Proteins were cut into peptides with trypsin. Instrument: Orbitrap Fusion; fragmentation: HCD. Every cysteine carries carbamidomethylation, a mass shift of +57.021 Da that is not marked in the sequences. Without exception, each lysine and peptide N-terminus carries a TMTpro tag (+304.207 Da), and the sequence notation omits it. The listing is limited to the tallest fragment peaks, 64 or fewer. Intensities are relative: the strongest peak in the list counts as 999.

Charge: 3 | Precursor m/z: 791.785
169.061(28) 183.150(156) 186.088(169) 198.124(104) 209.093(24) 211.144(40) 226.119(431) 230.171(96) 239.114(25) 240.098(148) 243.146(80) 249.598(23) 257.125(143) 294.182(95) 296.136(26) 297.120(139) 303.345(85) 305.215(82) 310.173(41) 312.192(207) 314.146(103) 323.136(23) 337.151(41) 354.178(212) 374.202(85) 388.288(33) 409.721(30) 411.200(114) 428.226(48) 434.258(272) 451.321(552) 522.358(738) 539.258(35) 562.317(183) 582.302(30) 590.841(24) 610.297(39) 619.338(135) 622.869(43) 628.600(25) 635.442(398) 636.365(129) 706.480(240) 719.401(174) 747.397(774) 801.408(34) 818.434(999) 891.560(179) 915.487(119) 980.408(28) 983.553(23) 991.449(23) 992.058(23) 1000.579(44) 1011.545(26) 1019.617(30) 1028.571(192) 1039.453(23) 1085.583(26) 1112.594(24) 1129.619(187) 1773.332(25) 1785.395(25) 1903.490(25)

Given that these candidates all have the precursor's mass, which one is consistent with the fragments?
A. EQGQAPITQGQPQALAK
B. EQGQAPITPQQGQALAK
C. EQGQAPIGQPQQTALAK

Final answer: B, EQGQAPITPQQGQALAK.

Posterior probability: 99%
Labelled peaks:
| m/z | ion |
|---|---|
| 183.150 | internal PI-CO |
| 186.088 | internal QG |
| 198.124 | internal PQ-CO |
| 211.144 | internal PI |
| 226.119 | internal PQ |
| 257.125 | internal QQ |
| 294.182 | internal PIT-H2O |
| 305.215 | cleaved tag |
| 312.192 | internal PIT |
| 314.146 | internal QGQ |
| 354.178 | internal PQQ |
| 411.200 | internal PQQG |
| 434.258 | b1 |
| 451.321 | y1 |
| 522.358 | y2 |
| 539.258 | internal PQQGQ |
| 562.317 | b2 |
| 610.297 | internal PQQGQA |
| 619.338 | b3 |
| 622.869 | y9²⁺ |
| 635.442 | y3 |
| 706.480 | y4 |
| 719.401 | a4 |
| 747.397 | b4 |
| 801.408 | b5-NH3 |
| 818.434 | b5 |
| 891.560 | y6 |
| 915.487 | b6 |
| 1000.579 | a7 |
| 1011.545 | b7-NH3 |
| 1019.617 | y7 |
| 1028.571 | b7 |
| 1112.594 | b8-NH3 |
| 1129.619 | b8 |